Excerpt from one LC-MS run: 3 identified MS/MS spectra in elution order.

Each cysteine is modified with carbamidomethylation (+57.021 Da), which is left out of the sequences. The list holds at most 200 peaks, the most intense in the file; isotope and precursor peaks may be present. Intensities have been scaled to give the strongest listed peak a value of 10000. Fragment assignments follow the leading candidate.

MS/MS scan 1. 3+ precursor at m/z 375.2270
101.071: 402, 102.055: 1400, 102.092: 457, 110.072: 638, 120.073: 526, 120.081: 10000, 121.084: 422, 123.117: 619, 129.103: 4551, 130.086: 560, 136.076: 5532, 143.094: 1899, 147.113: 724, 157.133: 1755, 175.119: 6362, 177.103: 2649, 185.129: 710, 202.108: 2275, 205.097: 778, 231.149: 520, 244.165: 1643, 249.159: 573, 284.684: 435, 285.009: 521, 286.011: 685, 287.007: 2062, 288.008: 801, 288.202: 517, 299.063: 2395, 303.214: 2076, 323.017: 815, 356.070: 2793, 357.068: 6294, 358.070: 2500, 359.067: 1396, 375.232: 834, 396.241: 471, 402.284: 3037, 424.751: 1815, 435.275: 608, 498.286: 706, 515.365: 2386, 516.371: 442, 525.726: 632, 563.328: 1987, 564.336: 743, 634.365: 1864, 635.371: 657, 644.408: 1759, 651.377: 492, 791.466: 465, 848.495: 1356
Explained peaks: 102.055 [imm(E)]; 120.081 [imm(F)]; 121.084 [imm(F) iso1]; 175.119 [y1+]; 303.214 [y2+]; 396.241 [y6++]; 402.284 [y3+]; 424.751 [y7++]; 498.286 [y8++]; 515.365 [y4+]; 516.371 [y4+ iso1]; 644.408 [y5+]; 791.466 [y6+]; 848.495 [y7+]
Candidate sequences: {"KFGFELVKR": "99%"}
Modifications: none
Formula: C54H86N14O12
Explained intensity: 37%
Observed mass: 1122.659 Da

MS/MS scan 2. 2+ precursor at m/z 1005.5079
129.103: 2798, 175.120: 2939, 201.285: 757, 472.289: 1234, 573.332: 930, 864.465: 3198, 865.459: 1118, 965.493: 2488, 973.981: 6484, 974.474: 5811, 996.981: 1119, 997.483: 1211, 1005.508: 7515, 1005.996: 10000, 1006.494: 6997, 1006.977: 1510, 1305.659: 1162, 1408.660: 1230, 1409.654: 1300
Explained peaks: 175.120 [y1+]; 472.289 [y4+]; 573.332 [y5+]; 864.465 [y8+]; 965.493 [y9+]; 996.981 [parent-NH3++]; 997.483 [parent-NH3++ iso1]; 1005.508 [parent++]; 1408.660 [y13+]; 1409.654 [y13+ iso1]
Candidate sequences: {"KLSSWDQAETPGHTPSLR": "90%"}
Modifications: none
Formula: C87H136N26O29
Explained intensity: 39%
Observed mass: 2009.001 Da

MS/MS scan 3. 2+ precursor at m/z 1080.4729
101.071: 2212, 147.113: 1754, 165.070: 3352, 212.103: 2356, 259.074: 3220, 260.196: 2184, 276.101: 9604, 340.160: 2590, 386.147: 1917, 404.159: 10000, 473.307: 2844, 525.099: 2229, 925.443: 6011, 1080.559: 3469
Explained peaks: 101.071 [imm(Q)]; 147.113 [y1+]; 212.103 [b2-CH4SO+]; 259.074 [b2-NH3+]; 260.196 [y2+]; 276.101 [b2+]; 340.160 [b3-CH4SO+]; 386.147 [b3-H2O+]; 404.159 [b3+]; 473.307 [y4+]; 925.443 [y7+]
Candidate sequences: {"M(ox)QQLNNM(ox)DEVCYENVLK": "90%"}
Modifications: oxidation on M1 and oxidation on M7
Formula: C88H142N24O33S3
Explained intensity: 83%
Observed mass: 2158.931 Da

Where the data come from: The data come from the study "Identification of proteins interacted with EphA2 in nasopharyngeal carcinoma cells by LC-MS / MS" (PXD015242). This sample is of Homo sapiens origin. Conditions of this sample: strain: 5-8F nasopharyngeal carcinoma cell line; material: cell lysate; health: nasopharyngeal carcinoma; extract: anti-EphA2 co-immunoprecipitate, SDS-PAGE in-gel tryptic digest. For digestion, trypsin was used. Fragmentation by HCD; spectra measured on Q Exactive.